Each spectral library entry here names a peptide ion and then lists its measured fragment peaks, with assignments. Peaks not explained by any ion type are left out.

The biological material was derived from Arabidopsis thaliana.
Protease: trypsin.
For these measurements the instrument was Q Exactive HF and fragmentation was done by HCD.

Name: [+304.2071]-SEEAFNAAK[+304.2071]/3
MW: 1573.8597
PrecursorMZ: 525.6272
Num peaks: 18
102.056 9 immonium E
120.081 100 immonium F
158.093 8 int. NA-CO
186.088 4 int. NA
262.119 8 int. FN
305.214 23 whole tag
392.246 7 b1
451.320 46 y1
521.290 16 b2
522.358 29 y2
593.395 10 y3
622.337 7 a3
650.332 47 b3
693.374 8 a4
703.358 6 b4-H2O
707.437 4 y4
721.369 47 b4
868.437 7 b5
How sure: 0.99